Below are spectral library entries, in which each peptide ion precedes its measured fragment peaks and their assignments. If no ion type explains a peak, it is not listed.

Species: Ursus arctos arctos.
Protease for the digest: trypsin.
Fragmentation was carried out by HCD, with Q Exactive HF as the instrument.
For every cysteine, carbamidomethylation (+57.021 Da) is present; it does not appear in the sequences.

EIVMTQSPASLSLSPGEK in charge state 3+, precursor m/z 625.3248
```text
430.230: 1000 y4
717.380: 851 y7
215.140: 472 a2
517.263: 460 y5
917.496: 298 y9
1085.583: 257 y11
630.348: 255 y6
243.134: 251 b2
324.192: 210 b3-H2O
830.464: 197 y8
173.129: 197 int(SL-CO)
771.372: 188 b7-H2O
342.203: 176 b3
129.103: 161 y1-H2O
130.087: 146 y1-NH3
238.118: 145 int(SPA-H2O)
256.129: 144 int(SPA)
284.125: 130 int(PGE)
147.113: 128 y1
988.530: 127 y10
1172.621: 124 y12
789.381: 122 b7
230.114: 113 int(TQ)
169.098: 93 int(PA)
499.252: 90 y5-H2O
333.176: 88 y3
317.146: 86 int(TQS)
201.123: 84 int(SL)
141.102: 83 int(PA-CO)
556.283: 79 b5-H2O
225.124: 79 b2-H2O
543.296: 76 y11^2
233.096: 70 int(MT)
448.187: 66 int(MTQS)
412.220: 64 y4-H2O
642.326: 58 y13-NH3^2
899.482: 58 y9-H2O
456.245: 57 int(PASLS)
699.368: 57 y7-H2O
216.098: 55 int(QS)
276.156: 54 y2
574.292: 53 b5
534.289: 52 y11-H2O^2
```
Reliability: near certain